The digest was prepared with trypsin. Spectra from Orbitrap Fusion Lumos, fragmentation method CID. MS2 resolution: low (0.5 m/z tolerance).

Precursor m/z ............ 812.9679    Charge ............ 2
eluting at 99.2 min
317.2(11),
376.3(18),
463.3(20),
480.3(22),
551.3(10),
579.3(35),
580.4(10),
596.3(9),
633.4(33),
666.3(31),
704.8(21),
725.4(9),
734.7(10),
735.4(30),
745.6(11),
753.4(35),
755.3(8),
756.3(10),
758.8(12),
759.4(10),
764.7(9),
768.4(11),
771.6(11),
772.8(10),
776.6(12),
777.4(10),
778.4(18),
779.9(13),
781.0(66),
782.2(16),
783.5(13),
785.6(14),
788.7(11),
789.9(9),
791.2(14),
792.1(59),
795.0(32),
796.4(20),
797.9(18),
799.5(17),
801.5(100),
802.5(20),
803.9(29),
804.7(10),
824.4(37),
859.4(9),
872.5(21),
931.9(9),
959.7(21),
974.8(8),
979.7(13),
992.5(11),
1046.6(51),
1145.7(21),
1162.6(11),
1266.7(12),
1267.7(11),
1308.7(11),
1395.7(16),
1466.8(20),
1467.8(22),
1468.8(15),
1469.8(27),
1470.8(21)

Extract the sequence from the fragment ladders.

The 2+ precursor at m/z 812.9679 corresponds to a neutral mass of 1623.921 Da.

From a start of water plus a proton (19.018), the y ions read from the C-terminal end:
y1 376.3: +357.3 = K(+229.16)
y2 463.3: +87.0 = S
y4 633.4: +170.1 = a gap that fits A + V, or G + L/I (order open)
y6 801.5: +168.1 = a gap that fits A + P (order open)
y7 872.5: +71.0 = A
y8 959.7: +87.2 = S
y9 1046.6: +86.9 = S
y10 1145.7: +99.1 = V
y11 1308.7: +163.0 = Y
How far from the last y ion to MH+? 316.2 = S with the terminal +229.16

From the N-terminus, the b series, with one proton (1.007) as its origin:
b1 317.2: +316.2 = S with the terminal +229.16
b2 480.3: +163.1 = Y
b3 579.3: +99.0 = V
b4 666.3: +87.0 = S
b5 753.4: +87.1 = S
b6 824.4: +71.0 = A
b8 992.5: +168.1 = a gap that fits A + P (order open)
b10 1162.6: +170.1 = a gap that fits A + V, or G + L/I (order open)
MH+ minus water minus the last b ion: 444.3 = a gap that fits K(+229.16) + S (order open)

Putting the steps together: [TMT6plex]-SYVSSA<gap 168.1><gap 170.1>SK[TMT6plex]. This is not a full sequence.

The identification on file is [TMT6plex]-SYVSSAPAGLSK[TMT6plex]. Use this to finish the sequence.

168.1: PA, 168.090 by calculation
170.1: GL, 170.106 by calculation
The whole peptide comes to 1623.924 Da, against 1623.921 measured.

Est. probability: 99%
Marked peaks: b(1)+ = 317.2, y(1)+ = 376.3, y(2)+ = 463.3, b(2)+ = 480.3, a(3)+ = 551.3, b(3)+ = 579.3, b(3)+ isotope = 580.4, y(4)+ = 633.4, b(4)+ = 666.3, a(5)+ = 725.4, b(5)-H2O+ = 735.4, b(5)+ = 753.4, y(6)-H2O+ = 783.5, a(6)+ = 796.4, y(6)+ = 801.5, y(6)+ isotope = 802.5, precursor-H2O++ = 803.9, b(6)+ = 824.4, y(7)+ = 872.5, y(8)+ = 959.7, b(8)+ = 992.5, y(9)+ = 1046.6, y(10)+ = 1145.7, b(10)+ = 1162.6, y(11)+ = 1308.7